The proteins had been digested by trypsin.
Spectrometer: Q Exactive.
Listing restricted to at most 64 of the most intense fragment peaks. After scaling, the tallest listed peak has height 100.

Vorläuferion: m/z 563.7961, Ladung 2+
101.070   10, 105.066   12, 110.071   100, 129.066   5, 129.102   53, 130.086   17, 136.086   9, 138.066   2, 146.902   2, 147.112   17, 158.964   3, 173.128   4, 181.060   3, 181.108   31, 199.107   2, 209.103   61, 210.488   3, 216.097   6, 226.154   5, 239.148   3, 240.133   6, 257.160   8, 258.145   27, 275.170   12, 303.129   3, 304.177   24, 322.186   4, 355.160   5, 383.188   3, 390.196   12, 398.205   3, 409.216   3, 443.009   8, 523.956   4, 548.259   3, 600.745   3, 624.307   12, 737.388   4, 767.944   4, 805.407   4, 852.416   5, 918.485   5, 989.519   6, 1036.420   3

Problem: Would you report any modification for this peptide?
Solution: No, nothing to report.

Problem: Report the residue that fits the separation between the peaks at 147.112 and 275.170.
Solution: Here the gap is 128.058, a match for glutamine (Q) with its residue mass of 128.059.

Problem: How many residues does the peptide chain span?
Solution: Length: 10 residues.

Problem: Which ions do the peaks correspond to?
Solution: {"y1": 147.112, "y2": 275.170, "y3": 390.196, "y7": 805.407, "y8": 918.485, "y9": 989.519, "b2": 209.103, "b3": 322.186, "b4": 409.216, "b6": 624.307, "b7": 737.388, "b8": 852.416, "y1-H2O": 129.102, "y1-NH3": 130.086, "y2-H2O": 257.160, "y2-NH3": 258.145, "b3-H2O": 304.177, "a2": 181.108, "internal SQ": 216.097, "internal SSQ": 303.129, "imm(Q)": 101.070, "imm(H)": 110.071}

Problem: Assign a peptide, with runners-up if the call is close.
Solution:
1. HALSSQIDQK 0.99